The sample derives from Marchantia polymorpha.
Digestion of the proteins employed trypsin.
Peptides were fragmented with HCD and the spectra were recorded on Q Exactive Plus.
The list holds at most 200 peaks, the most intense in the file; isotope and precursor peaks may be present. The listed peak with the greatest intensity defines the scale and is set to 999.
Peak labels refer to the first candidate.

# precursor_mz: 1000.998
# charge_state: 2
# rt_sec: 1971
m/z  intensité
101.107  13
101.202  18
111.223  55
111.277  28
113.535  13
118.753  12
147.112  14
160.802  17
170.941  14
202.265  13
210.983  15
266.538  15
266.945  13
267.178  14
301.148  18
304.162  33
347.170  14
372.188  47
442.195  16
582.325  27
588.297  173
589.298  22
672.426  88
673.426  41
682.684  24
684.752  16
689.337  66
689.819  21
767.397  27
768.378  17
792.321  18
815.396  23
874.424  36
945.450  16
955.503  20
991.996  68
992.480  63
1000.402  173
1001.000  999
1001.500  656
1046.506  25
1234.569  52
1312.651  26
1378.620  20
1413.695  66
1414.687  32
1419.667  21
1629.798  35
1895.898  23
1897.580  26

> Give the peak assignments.
147.112 -> y1; 588.297 -> y6; 689.337 -> y7; 874.424 -> y9; 945.450 -> y10; 1046.506 -> y11; 1234.569 -> y13; 1419.667 -> y15; 1629.798 -> y17; 815.396 -> y17^2+; 301.148 -> b3; 372.188 -> b4; 582.325 -> b6; 767.397 -> b8; 955.503 -> b10; 1312.651 -> b14; 1413.695 -> b15; 101.107 -> a1; 991.996 -> prec-H2O^2+; 992.480 -> prec-NH3^2+; 589.298 -> y6 M+1; 1414.687 -> b15 M+1

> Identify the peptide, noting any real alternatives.
1. KGDAPINASTTAGQTPGASEK (prob. 0.99)

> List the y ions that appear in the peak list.
y1, y6, y7, y9, y10, y11, y13, y15 and y17.

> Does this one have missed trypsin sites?
The number of missed sites is 1: after K1.

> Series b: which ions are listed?
b3, b4, b6, b8, b10, b14 and b15.

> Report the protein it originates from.
Eukaryotic translation initiation factor 4 gamma 2 (AXG93_2145s1300, A0A176VZX5), residues 915 to 935; number of other genes with the same peptide: 1.